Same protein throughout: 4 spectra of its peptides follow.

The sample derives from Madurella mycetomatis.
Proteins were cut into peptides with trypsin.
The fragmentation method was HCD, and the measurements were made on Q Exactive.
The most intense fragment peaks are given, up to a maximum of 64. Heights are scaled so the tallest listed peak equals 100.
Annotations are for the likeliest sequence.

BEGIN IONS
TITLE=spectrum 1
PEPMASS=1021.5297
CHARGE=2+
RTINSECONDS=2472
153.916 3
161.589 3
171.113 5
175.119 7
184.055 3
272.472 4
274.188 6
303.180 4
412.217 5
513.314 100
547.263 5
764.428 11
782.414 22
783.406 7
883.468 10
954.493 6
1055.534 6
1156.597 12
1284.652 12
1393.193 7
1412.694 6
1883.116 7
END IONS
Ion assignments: 175.119 [y1]; 303.180 [y3]; 513.314 [y5]; 782.414 [y8]; 883.468 [y9]; 954.493 [y10]; 1055.534 [y11]; 1156.597 [y12]; 1284.652 [y14]; 1412.694 [y15]; 171.113 [b2]
Matches:
* AVLGSTTQGATTATPGDPLAGR (confidence 99%)

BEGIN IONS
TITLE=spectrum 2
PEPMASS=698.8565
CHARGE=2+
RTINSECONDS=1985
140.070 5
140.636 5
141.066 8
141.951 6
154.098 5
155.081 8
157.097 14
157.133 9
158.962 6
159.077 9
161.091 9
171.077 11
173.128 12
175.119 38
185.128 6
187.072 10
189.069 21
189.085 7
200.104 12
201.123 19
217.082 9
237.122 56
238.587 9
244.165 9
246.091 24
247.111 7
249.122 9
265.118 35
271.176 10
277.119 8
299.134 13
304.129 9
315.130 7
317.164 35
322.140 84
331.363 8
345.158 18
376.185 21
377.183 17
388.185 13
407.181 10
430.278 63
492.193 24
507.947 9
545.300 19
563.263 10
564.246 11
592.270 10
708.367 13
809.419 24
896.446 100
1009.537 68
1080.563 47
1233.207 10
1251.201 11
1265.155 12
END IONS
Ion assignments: 175.119 [y1]; 430.278 [y4]; 545.300 [y5]; 708.367 [y6]; 809.419 [y7]; 896.446 [y8]; 1009.537 [y9]; 1080.563 [y10]; 189.085 [b2]; 388.185 [b4]; 271.176 [y2-NH3]; 171.077 [b2-H2O]; 299.134 [b3-H2O]; 161.091 [a2]; 157.133 [int(AL-CO)]; 159.077 [int(DA-CO)]; 173.128 [int(LS-CO)]; 185.128 [int(AL)]; 187.072 [int(DA)]; 200.104 [int(QA)]; 201.123 [int(LS)]; 237.122 [int(TY-CO)]; 265.118 [int(TY)]
Matches:
* TSQALSTYDAAIR (confidence 99%)

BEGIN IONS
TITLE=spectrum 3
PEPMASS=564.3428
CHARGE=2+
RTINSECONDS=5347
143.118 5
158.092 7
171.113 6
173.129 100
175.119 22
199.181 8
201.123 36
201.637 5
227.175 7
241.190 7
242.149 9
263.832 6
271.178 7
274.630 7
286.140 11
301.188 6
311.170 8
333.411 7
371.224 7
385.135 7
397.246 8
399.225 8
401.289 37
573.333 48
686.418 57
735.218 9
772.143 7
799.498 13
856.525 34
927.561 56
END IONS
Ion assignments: 175.119 [y1]; 401.289 [y3]; 573.333 [y5]; 686.418 [y6]; 799.498 [y7]; 856.525 [y8]; 927.561 [y9]; 201.123 [b2]; 158.092 [y1-NH3]; 271.178 [y2-NH3]; 311.170 [b4-H2O]; 173.129 [a2]; 143.118 [int(GL-CO)]; 171.113 [int(GL)]; 199.181 [int(LI-CO)]; 227.175 [int(LI)]; 242.149 [int(LAG)]; 286.140 [int(IGD)]; 399.225 [int(LIGD)]
Matches:
* SLAGLIGDLLR (confidence 99%)

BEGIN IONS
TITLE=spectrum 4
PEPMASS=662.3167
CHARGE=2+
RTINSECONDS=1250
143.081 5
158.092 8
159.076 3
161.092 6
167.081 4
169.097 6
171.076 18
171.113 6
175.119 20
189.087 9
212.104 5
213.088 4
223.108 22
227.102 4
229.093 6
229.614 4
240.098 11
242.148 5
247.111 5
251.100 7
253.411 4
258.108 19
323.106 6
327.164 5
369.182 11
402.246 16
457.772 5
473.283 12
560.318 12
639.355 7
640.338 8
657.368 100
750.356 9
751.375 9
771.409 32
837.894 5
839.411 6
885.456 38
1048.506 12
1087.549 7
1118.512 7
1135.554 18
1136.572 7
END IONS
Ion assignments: 175.119 [y1]; 402.246 [y4]; 473.283 [y5]; 560.318 [y6]; 657.368 [y7]; 771.409 [y8]; 885.456 [y9]; 1048.506 [y10]; 1135.554 [y11]; 189.087 [b2]; 158.092 [y1-NH3]; 639.355 [y7-H2O]; 640.338 [y7-NH3]; 1118.512 [y11-NH3]; 171.076 [b2-H2O]; 258.108 [b3-H2O]; 161.092 [a2]; 159.076 [int(SA)]; 171.113 [int(GI)]; 212.104 [int(NP)]; 223.108 [int(SY-CO)]; 229.093 [int(NN)]; 251.100 [int(SY)]
Matches:
* TSSYNNPSAGGIR (confidence 99%)

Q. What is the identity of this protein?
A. Oxysterol-binding protein 2 (MMYC01_204981, A0A175W8Y9).

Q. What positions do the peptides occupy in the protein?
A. TSSYNNPSAGGIR (83-95), AVLGSTTQGATTATPGDPLAGR (364-385), TSQALSTYDAAIR (641-653), SLAGLIGDLLR (654-664).

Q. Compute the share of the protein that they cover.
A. Coverage by residue: 59 of 1247 (5%).